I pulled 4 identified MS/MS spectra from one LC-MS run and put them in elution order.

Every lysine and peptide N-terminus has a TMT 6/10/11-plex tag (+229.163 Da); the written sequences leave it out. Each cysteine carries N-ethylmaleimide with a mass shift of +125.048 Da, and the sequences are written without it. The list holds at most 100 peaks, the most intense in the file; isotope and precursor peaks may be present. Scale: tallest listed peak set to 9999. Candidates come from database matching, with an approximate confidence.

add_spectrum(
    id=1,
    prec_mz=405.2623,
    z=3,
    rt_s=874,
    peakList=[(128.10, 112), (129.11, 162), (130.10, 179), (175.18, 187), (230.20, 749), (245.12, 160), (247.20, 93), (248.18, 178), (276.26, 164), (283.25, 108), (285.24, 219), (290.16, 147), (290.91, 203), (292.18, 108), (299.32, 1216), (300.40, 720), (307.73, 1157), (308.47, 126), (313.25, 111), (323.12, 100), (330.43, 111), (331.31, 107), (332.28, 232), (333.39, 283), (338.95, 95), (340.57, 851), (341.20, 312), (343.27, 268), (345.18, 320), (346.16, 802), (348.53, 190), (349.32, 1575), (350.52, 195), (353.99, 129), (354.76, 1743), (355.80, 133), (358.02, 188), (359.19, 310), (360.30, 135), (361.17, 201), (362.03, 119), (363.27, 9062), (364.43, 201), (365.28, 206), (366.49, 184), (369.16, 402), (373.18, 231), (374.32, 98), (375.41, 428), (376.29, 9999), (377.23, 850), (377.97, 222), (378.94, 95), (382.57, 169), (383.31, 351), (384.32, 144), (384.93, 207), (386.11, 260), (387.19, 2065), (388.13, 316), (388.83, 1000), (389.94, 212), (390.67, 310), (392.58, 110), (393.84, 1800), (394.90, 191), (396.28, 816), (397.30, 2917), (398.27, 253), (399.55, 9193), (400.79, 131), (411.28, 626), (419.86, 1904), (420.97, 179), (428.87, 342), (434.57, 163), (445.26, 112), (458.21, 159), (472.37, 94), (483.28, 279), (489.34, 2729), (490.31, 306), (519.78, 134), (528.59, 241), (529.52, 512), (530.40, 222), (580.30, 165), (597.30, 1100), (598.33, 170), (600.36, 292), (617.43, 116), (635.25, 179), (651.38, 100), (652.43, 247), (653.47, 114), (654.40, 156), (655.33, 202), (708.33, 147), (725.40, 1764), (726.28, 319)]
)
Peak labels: 299.32 b(4) 2+, 363.27 b(5) 2+, 376.29 y(1), 377.23 y(1) 13C, 399.55 precursor-H2O 3+, 419.86 b(6) 2+, 489.34 y(2), 490.31 y(2) 13C, 597.30 b(4), 598.33 b(4) 13C, 725.40 b(5), 726.28 b(5) 13C
Match: AQPAQLK
Confidence: 0.95
Modified residues: only the fixed ones
Elemental formula: C49[13C]8H98N12[15N]2O14
Calculated mass: 1212.7596 Da
Error: +4.5 ppm

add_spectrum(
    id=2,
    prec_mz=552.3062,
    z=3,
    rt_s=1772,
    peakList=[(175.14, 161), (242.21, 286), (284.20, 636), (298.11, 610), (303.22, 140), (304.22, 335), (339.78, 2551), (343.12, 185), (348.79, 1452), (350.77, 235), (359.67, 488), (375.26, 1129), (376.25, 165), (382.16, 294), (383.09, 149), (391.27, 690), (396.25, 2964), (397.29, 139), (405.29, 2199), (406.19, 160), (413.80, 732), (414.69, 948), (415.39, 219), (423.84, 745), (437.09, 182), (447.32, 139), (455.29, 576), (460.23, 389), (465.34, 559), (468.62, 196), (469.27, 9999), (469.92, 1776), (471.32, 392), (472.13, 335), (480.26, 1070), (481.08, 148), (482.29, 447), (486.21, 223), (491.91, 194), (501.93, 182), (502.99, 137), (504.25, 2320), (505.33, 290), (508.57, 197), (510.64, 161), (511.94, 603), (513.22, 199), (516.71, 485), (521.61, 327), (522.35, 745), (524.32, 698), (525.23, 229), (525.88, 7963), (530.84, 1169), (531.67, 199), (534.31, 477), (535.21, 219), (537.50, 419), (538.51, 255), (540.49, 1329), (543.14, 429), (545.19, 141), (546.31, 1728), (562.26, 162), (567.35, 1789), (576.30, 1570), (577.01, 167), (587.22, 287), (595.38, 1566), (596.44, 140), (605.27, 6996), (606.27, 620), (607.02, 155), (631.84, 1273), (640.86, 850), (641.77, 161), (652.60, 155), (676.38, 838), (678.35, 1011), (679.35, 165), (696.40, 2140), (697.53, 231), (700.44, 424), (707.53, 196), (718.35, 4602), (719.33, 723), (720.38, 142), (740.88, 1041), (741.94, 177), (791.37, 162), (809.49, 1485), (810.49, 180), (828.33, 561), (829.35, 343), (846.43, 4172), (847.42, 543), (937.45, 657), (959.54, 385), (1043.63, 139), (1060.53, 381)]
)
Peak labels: 304.22 y(2), 348.79 b(4) 2+, 359.67 y(6) 2+, 375.26 y(3), 376.25 y(3) 13C, 405.29 b(5) 2+, 414.69 y(7)-H2O 2+, 423.84 y(7) 2+, 469.27 b(6) 2+, 480.26 y(8) 2+, 482.29 b(2), 486.21 y(4)-H2O, 504.25 y(4), 505.33 y(4) 13C, 525.88 b(7) 2+, 530.84 y(9) 2+, 546.31 precursor-H2O 3+, 567.35 a(3) or b(8)-H2O 2+, 576.30 b(8) 2+, 595.38 b(3), 596.44 b(3) 13C, 605.27 y(5), 606.27 y(5) 13C, 631.84 b(9)-H2O 2+, 640.86 b(9) 2+, 676.38 b(10) 2+, 678.35 b(4)-H2O, 679.35 b(4)-H2O 13C, 696.40 b(4), 697.53 b(4) 13C, 718.35 y(6), 719.33 y(6) 13C, 740.88 b(11) 2+, 809.49 b(5), 810.49 b(5) 13C, 846.43 y(7), 847.42 y(7) 13C, 937.45 b(6), 959.54 y(8), 1060.53 y(9)
Match: HDITLQLTEAER
Confidence: 0.99
Modified residues: only the fixed ones
Elemental formula: C68[13C]4H120N19[15N]O24
Calculated mass: 1653.8889 Da
Error: +4.8 ppm

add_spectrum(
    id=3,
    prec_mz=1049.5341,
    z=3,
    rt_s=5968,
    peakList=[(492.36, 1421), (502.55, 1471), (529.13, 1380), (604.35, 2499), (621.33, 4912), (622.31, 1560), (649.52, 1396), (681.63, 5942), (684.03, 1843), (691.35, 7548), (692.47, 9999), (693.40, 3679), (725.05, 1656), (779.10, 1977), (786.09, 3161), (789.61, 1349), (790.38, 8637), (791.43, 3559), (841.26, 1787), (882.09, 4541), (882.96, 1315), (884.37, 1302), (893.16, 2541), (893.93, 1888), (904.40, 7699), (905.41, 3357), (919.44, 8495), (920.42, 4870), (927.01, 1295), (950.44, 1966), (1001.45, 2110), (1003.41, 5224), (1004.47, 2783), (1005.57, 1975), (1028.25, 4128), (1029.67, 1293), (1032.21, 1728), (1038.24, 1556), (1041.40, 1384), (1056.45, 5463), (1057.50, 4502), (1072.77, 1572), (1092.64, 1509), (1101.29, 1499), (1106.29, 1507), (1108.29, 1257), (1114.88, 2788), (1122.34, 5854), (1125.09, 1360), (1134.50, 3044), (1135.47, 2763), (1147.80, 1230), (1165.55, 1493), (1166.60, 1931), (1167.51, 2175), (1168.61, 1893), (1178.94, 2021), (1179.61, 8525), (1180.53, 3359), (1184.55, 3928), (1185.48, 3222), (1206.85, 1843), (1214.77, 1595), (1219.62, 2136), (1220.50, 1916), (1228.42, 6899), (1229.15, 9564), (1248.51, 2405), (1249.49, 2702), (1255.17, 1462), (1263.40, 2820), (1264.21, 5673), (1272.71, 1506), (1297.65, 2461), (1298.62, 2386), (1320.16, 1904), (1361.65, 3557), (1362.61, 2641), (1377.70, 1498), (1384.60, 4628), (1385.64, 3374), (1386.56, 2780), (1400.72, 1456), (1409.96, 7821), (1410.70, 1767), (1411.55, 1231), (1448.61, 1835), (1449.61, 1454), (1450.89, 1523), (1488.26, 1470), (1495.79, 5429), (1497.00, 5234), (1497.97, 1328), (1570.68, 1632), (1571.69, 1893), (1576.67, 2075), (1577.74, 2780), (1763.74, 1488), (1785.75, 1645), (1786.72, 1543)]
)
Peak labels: 492.36 b(2), 604.35 y(2), 621.33 b(3), 622.31 b(3) 13C, 649.52 y(8) 2+, 691.35 y(3), 692.47 b(4), 693.40 b(4) 13C, 725.05 b(11) 2+, 786.09 y(10) 2+, 790.38 y(4), 791.43 y(4) 13C, 882.09 b(13) 2+, 904.40 b(6), 905.41 b(6) 13C, 919.44 y(5), 920.42 y(5) 13C, 950.44 y(13) 2+, 1003.41 b(7), 1004.47 b(7) 13C, 1056.45 y(6), 1057.50 y(6) 13C, 1072.77 y(15) 2+, 1122.34 y(16) 2+, 1134.50 b(8), 1135.47 b(8) 13C, 1167.51 y(7)-NH3, 1168.61 y(7)-NH3 13C, 1178.94 b(18) 2+, 1184.55 y(7), 1185.48 y(7) 13C, 1228.42 b(19) 2+ or y(18) 2+, 1248.51 b(9), 1297.65 y(8), 1298.62 y(8) 13C, 1361.65 b(10), 1362.61 b(10) 13C, 1384.60 y(9), 1385.64 y(9) 13C, 1400.72 y(21)-H2O 2+, 1409.96 y(21) 2+, 1448.61 b(11), 1449.61 b(11) 13C, 1570.68 y(10), 1571.69 y(10) 13C, 1576.67 b(12), 1785.75 y(12), 1786.72 y(12) 13C
Match: VYEAPDVMNLSQWSLQHEVSCK
Confidence: 0.99
Modified residues: only the fixed ones
Elemental formula: C134[13C]8H218N32[15N]2O42S2
Calculated mass: 3145.5618 Da
Error: +5.9 ppm
From protein: Nucleoporin SEH1 (Seh1l, Q8R2U0)

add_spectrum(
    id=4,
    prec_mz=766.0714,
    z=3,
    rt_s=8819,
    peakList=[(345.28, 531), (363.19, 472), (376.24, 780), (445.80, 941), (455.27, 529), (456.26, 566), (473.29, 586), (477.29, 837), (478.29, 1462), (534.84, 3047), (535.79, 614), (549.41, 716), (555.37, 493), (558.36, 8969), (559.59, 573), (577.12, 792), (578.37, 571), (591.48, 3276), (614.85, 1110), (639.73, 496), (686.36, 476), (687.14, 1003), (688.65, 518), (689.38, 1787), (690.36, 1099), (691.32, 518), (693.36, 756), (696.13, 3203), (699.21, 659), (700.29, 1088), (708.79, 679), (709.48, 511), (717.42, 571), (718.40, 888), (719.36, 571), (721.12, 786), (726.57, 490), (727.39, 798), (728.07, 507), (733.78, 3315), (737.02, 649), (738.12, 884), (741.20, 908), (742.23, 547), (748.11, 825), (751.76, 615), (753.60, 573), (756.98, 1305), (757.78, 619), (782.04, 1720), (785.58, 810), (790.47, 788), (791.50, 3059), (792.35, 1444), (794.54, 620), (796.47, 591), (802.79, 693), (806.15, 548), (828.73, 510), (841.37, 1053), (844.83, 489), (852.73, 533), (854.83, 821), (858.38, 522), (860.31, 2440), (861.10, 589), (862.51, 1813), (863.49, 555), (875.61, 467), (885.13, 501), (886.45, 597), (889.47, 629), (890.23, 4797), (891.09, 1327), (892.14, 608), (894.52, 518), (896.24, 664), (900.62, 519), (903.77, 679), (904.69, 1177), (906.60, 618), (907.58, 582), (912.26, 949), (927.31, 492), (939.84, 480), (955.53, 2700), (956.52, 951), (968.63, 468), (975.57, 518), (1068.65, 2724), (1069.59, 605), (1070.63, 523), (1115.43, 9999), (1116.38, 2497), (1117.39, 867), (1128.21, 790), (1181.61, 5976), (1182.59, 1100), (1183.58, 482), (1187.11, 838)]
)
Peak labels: 445.80 y(7) 2+, 456.26 b(2), 534.84 b(7) 2+, 558.36 y(9) 2+, 591.48 b(8) 2+, 614.85 y(10) 2+, 709.48 b(5)-H2O, 727.39 b(5), 785.58 y(12) 2+, 890.23 y(7), 891.09 y(7) 13C, 955.53 b(6), 956.52 b(6) 13C, 1068.65 b(7), 1069.59 b(7) 13C, 1115.43 y(9), 1116.38 y(9) 13C, 1181.61 b(8), 1182.59 b(8) 13C
Match: LLSALCILPQPEDMNER
Confidence: 0.99
Modified residues: only the fixed ones
Elemental formula: C97[13C]4H167N24[15N]O31S2
Calculated mass: 2295.1806 Da
Error: +5.1 ppm
From protein: Protein diaphanous homolog 1 (Diaph1, O08808)

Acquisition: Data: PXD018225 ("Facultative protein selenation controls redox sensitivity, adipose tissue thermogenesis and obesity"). This sample is of Mus musculus origin. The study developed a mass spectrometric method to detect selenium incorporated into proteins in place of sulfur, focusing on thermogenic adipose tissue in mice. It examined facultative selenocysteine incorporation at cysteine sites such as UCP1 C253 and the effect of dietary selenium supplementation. Peptides were generated by digestion with trypsin. Fragment spectra were generated by CID and measured on LTQ Orbitrap Velos. Fragment tolerance: 0.5 m/z.